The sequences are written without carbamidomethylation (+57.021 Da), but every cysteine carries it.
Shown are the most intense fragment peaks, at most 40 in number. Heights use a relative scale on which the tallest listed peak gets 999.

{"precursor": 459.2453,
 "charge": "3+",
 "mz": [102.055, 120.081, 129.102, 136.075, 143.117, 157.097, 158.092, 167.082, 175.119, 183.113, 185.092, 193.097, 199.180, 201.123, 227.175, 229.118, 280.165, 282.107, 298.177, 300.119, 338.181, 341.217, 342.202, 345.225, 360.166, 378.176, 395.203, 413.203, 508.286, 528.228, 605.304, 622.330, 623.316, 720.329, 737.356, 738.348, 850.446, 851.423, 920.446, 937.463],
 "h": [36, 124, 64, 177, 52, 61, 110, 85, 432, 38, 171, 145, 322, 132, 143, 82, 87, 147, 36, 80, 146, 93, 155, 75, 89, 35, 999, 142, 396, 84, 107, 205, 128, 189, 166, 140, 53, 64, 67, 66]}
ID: ILN(deam)PSLDNLGYR (prob. 0.90) or ILNPSLDN(deam)LGYR (prob. 0.05)
The doubt is over which residue is modified.
Mods: deamidation on N3
Monoisotopic mass: 1374.7143 Da
Explained intensity: 84%
Order not fixed by the main ion series: none
Matched peaks for the leading candidate:
m/z 175.119: y1
m/z 338.181: y2
m/z 395.203: y3
m/z 508.286: y4
m/z 622.330: y5
m/z 737.356: y6
m/z 850.446: y7
m/z 937.463: y8
m/z 227.175: b2
m/z 342.202: b3
m/z 158.092: y1-NH3
m/z 378.176: y3-NH3
m/z 605.304: y5-NH3
m/z 720.329: y6-NH3
m/z 920.446: y8-NH3
m/z 199.180: a2
m/z 157.097: int PS-CO
m/z 167.082: int PS-H2O
m/z 183.113: int SL-H2O
m/z 185.092: int PS
m/z 201.123: int SL
m/z 229.118: int LN(deam)
m/z 280.165: int PSL-H2O
m/z 282.107: int N(deam)PS-H2O
m/z 298.177: int PSL
m/z 300.119: int N(deam)PS
m/z 413.203: int LN(deam)PS
m/z 136.075: imm Y
m/z 738.348: y6 isotope

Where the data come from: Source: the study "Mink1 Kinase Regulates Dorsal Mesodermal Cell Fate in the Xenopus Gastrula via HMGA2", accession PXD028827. The sample derives from Xenopus tropicalis. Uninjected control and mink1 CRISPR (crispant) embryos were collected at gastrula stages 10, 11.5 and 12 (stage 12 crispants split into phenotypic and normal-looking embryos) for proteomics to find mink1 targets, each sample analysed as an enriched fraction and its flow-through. Conditions of this sample: material: whole embryo lysate, soluble fraction; genotype: mink1 crispant; treatment: Cas9 with mink1 sgRNA injection; time: stage 12. Data were collected on LTQ Orbitrap Elite.